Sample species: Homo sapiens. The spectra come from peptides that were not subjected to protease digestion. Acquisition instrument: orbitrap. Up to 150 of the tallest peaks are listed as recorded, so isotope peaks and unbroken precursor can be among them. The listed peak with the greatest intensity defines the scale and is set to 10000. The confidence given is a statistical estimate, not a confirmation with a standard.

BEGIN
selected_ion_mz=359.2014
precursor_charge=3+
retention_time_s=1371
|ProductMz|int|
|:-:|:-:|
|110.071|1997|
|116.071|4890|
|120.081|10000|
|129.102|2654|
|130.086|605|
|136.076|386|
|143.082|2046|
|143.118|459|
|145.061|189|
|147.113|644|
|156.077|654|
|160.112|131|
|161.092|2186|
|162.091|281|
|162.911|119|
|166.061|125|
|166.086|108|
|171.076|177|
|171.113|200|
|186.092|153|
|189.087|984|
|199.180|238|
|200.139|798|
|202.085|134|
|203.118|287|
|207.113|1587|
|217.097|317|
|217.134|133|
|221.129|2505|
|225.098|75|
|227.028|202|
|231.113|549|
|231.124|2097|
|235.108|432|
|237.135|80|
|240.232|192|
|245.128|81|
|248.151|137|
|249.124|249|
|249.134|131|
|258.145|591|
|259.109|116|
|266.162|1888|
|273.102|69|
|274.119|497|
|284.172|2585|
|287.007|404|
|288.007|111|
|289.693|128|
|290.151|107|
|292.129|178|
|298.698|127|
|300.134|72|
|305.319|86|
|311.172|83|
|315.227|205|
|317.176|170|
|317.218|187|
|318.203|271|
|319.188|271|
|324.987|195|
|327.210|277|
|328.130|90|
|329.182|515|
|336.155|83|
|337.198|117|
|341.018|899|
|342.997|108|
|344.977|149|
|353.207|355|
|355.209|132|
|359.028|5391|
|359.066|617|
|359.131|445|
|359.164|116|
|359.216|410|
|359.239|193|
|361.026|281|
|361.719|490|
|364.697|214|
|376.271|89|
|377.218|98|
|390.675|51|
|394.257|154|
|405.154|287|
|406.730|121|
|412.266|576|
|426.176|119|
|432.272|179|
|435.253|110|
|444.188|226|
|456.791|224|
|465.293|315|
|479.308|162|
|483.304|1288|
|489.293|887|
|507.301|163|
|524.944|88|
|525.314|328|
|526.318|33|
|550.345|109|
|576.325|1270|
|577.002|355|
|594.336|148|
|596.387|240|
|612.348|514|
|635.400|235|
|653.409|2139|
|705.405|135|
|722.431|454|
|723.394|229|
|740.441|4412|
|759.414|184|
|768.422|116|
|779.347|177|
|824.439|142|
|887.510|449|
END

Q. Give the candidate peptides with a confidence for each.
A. STFSGLAKHK [99%]

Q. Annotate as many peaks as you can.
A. 110.071 (H immonium), 120.081 (F immonium), 129.102 (y(1)-H2O), 130.086 (y(1)-NH3), 143.118 (int. GL-CO), 145.061 (int. SG), 147.113 (y(1)), 161.092 (a(2)), 171.076 (b(2)-H2O), 171.113 (int. GL), 189.087 (b(2)), 200.139 (int. AK), 207.113 (int. FS-CO), 217.097 (int. FS-H2O), 221.129 (int. TF-CO), 231.113 (int. TF-H2O), 235.108 (int. FS), 249.124 (int. TF), 258.145 (int. SGL), 266.162 (y(2)-H2O), 274.119 (int. FSG-H2O), 284.172 (y(2)), 292.129 (int. FSG), 298.698 (y(5)^2+), 327.210 (y(6)^2+), 329.182 (int. SGLA), 336.155 (b(3)), 337.198 (int. AKH), 361.719 (y(7)-H2O^2+), 394.257 (y(3)-H2O), 412.266 (y(3)), 435.253 (y(8)-H2O^2+), 465.293 (y(4)-H2O), 483.304 (y(4)), 596.387 (y(5)), 653.409 (y(6)), 722.431 (y(7)-H2O), 740.441 (y(7)), 887.510 (y(8))

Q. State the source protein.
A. Zinc finger protein SNAI2 (SNAI2, O43623), residues 138 to 147.

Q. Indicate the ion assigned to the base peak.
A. m/z 120.081 is assigned as F immonium, that is, the immonium ion of phenylalanine.

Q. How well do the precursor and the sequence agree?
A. The theoretical m/z is 359.2013, which gives an error of +0.2 ppm.

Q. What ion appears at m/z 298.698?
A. mz=298.698; ion=y(5)^2+; description=the last 5 residues (LAKHK), charge 2+